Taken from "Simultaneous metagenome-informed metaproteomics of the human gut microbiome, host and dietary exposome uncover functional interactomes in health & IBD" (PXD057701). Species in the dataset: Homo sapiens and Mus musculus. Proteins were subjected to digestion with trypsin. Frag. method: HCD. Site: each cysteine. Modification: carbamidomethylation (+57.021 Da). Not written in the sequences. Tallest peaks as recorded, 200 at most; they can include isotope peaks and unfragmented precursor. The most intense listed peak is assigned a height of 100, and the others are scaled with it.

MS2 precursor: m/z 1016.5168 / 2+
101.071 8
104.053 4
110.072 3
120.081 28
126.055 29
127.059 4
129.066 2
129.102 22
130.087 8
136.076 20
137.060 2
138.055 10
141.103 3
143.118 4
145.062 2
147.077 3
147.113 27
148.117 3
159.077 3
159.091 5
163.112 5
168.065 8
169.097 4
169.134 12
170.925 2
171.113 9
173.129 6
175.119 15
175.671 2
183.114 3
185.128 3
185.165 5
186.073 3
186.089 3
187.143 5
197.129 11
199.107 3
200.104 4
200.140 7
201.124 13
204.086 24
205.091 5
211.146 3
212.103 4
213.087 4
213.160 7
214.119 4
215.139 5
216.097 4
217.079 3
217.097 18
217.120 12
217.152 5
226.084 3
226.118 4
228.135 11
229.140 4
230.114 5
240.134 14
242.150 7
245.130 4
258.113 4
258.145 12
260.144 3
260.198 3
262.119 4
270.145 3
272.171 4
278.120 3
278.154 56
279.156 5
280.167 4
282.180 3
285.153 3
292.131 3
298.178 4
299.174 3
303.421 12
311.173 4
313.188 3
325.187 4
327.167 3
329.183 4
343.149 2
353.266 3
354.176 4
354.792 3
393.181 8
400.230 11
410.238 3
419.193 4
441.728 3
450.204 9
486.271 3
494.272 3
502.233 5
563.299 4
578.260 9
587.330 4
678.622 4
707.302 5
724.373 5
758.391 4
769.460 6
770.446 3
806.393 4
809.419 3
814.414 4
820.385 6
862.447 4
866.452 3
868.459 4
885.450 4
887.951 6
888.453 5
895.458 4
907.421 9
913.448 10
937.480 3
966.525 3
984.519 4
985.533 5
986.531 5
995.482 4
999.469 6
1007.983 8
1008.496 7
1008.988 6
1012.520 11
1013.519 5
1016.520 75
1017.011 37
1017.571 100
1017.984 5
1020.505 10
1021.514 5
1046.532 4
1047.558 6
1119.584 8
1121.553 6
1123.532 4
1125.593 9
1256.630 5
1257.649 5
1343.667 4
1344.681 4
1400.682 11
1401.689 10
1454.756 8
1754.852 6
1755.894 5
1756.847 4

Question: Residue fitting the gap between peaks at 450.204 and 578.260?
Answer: A difference of 128.056 is observed; it matches glutamine (Q), residue mass 128.059.

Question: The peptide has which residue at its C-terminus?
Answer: Lysine (K).

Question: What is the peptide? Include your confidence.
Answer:
1) GSIFNLGSHVLSLEQGN[Deamidated]MK, 99%

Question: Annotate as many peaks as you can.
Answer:
147.11: y1 +K
278.15: y2 +M
393.18: y3 +N[Deamidated]
450.20: y4 +G
578.26: y5 +Q
707.30: y6 +E
820.39: y7 +L
907.42: y8 +S
1020.51: y9 +L
1119.58: y10 +V
1256.63: y11 +H
1343.67: y12 +S
1400.68: y13 +G
814.41: y15 2+ +NL
887.95: y16 2+ +F
145.06: b2 +GS
258.15: b3 +I
913.45: b9
1012.52: b10 +V
1125.59: b11 +L
563.30: b11 2+
1454.76: b14 +SLE
1754.85: b17 +QGN[Deamidated]
129.10: y1-H2O
130.09: y1-NH3
260.14: y2-H2O
1756.85: y16-H2O
240.13: b3-H2O
502.23: b5-NH3
758.39: b8-H2O
895.46: b9-H2O
995.48: b10-NH3
1007.98: parent-NH3 2+
1016.52: parent 2+
285.15: int(NLG)
101.07: immonium Q
104.05: immonium M
110.07: immonium H
120.08: immonium F
148.12: y1 isotope
279.16: y2 isotope
888.45: y16 2+ isotope
1013.52: b10 isotope
1021.51: y9 isotope
1344.68: y12 isotope
1401.69: y13 isotope

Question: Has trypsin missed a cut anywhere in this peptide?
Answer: No, none.